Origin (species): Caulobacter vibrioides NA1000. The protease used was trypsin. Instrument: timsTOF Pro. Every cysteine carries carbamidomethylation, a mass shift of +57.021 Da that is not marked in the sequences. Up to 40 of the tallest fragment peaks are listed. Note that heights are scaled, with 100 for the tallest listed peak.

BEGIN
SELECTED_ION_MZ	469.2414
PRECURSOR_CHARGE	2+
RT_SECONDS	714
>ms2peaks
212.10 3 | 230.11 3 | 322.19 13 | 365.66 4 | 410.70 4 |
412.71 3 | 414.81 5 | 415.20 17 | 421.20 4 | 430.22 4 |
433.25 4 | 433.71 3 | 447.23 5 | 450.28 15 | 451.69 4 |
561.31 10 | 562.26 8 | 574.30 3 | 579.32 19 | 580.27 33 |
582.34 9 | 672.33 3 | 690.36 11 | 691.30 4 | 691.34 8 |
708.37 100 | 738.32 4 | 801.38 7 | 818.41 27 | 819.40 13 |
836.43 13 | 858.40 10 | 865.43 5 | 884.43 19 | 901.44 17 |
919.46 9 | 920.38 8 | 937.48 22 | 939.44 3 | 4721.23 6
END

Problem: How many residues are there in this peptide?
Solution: Residue count: 7.

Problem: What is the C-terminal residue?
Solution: K, lysine.

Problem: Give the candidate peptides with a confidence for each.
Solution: TQEEFRK
Confidence: high, 99%

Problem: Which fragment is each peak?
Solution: b2-H2O+ 212.10, b2+ 230.11, y3-NH3+ 433.25, y3+ 450.28, y4-H2O+ 561.31, internal EEFR 562.26, y4+ 579.32, y5-H2O+ 690.36, y5-NH3+ 691.34, y5+ 708.37, y6-H2O+ 818.41, y6-NH3+ 819.40, y6+ 836.43, prec+ 937.48

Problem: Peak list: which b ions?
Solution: b2.

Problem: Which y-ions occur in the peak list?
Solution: y3, y4, y5 and y6.